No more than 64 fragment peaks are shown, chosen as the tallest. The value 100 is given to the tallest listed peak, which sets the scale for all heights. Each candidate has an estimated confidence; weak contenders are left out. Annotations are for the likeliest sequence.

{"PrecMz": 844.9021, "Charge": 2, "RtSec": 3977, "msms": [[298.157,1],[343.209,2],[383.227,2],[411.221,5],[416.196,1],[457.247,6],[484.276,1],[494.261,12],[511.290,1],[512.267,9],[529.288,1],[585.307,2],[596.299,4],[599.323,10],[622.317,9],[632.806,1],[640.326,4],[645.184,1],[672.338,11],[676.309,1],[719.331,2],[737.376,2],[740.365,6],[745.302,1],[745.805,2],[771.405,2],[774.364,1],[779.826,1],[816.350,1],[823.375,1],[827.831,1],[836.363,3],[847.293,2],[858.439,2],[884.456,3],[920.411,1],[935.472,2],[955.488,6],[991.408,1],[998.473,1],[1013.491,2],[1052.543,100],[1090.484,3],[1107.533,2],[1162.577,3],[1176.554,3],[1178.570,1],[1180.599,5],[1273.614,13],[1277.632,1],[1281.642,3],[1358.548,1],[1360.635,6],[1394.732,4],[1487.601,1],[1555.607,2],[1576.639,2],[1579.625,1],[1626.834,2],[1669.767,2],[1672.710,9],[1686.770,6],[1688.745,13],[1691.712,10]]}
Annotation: [(599.323, "y6"), (884.456, "y9 +DAV"), (1013.491, "y10 +E"), (1176.554, "y11 +Y"), (1273.614, "y12 +P"), (1360.635, "y13 +S"), (416.196, "b4"), (676.309, "b6 +PY"), (991.408, "b9 +EDA"), (1090.484, "b10 +V")]
Possible sequences:
1) AAWSPYEDAVPAANAR, strong, 90%
Theoretical neutral mass: 1687.7954 Da; Mass error: -3.4 ppm; Protein match: Protein FAM83F (FAM83F, Q8NEG4); Residues: 69-84; Protein's organism: Homo sapiens; Precursor neutral mass: 1687.790 Da; Order not shown by the fragments: A1-W3, D8-A9, P11-R16

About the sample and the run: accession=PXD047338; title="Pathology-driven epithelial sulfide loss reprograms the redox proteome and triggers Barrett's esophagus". The sample under study is from Homo sapiens. Conditions of this sample: material: esophageal biopsy. For digestion, trypsin was used. The mass spectrometer used for acquisition was timsTOF Pro 2.